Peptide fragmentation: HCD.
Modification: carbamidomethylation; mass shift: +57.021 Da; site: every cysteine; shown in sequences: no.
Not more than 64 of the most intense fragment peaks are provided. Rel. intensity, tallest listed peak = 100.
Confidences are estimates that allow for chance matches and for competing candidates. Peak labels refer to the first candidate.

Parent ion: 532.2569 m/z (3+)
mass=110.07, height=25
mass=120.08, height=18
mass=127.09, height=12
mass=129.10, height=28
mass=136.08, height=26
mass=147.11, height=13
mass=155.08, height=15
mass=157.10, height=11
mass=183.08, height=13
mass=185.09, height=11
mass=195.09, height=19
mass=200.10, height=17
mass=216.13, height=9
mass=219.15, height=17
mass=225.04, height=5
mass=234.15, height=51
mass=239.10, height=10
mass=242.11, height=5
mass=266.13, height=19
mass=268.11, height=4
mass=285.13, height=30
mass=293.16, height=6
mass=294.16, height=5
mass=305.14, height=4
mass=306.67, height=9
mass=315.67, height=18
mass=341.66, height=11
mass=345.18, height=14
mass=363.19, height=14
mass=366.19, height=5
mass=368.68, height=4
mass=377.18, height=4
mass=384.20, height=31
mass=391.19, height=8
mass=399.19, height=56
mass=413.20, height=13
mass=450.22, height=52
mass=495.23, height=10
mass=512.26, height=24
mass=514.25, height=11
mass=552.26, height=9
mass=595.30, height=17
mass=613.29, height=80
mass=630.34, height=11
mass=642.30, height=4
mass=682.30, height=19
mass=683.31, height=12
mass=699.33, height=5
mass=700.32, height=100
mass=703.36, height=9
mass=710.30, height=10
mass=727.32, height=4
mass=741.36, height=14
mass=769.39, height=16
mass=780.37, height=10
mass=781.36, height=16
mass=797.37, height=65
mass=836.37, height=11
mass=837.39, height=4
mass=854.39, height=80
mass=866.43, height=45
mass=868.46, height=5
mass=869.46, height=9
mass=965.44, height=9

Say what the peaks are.
- 147.11: y1 +K
- 234.15: y2 +S
- 363.19: y3 +E
- 450.22: y4 +S
- 613.29: y5 +Y
- 700.32: y6 +S
- 797.37: y7 +P
- 399.19: y7++
- 854.39: y8 +G
- 384.20: b3 +VFH
- 512.26: b4 +Q
- 741.36: b6 +TQ
- 129.10: y1-H2O
- 216.13: y2-H2O
- 345.18: y3-H2O
- 341.66: y6-H2O++
- 836.37: y8-H2O
- 366.19: b3-H2O
- 495.23: b4-NH3
- 595.30: b5-H2O
- 781.36: b7-NH3
- 219.15: a2
- 127.09: int. GP-CO
- 155.08: int. GP
- 157.10: int. PS-CO
- 185.09: int. PS
- 242.11: int. GPS
- 266.13: int. HQ
- 285.13: int. FH
- 413.20: int. FHQ
- 110.07: imm. H
- 120.08: imm. F
- 136.08: imm. Y

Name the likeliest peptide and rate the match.
VFHQTQGPSYSESK
Conf.: very strong, 99%

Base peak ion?
That peak, m/z 700.32, is y6: the last 6 residues (SYSESK), charge 1+.

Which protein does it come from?
Poliovirus receptor (PVR, P15151), residues 77 to 90.